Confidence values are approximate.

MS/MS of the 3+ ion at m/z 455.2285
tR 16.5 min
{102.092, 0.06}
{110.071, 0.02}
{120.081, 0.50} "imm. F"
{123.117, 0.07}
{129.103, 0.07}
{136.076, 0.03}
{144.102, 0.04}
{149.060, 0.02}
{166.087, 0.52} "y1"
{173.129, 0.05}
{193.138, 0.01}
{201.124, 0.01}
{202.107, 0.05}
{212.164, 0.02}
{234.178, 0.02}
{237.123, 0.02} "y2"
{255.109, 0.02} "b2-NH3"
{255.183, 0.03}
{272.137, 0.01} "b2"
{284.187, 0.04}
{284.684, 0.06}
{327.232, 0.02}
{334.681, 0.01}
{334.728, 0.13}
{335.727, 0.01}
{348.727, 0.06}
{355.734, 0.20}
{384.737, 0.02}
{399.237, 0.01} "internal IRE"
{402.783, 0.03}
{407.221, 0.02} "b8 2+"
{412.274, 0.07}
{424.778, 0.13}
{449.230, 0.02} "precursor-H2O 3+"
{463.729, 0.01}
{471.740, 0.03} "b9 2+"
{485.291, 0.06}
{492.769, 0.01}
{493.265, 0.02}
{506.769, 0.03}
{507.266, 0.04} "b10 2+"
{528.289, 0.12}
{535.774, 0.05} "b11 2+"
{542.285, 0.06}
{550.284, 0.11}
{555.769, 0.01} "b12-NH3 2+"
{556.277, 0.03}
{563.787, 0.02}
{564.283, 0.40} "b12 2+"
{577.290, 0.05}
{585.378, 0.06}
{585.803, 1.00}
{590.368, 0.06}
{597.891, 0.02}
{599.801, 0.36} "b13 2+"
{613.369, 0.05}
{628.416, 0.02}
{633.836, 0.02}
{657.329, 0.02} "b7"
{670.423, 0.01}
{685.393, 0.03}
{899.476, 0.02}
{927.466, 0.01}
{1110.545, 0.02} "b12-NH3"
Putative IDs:
1) DRGAGSIREAGGAF [firm, 99%]
Mods: none; Theoretical neutral mass: 1362.6640 Da; Explained intensity: 40%; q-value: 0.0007; Source protein: ATPase inhibitor, mitochondrial (ATP5IF1, Q9UII2); Protein positions: 34-47; Species: Homo sapiens; Precursor neutral mass: 1362.664 Da; Cleavage: one end was not made by the enzyme; Order taken from the database: D1-R2, G3-I7

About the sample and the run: The sample was sourced from Homo sapiens. Sample conditions: material: sperm; extract: acid-extracted protamines, gel bands of protamine 1 and 2. The protease used was chymotrypsin. Acquired on Orbitrap Fusion Lumos.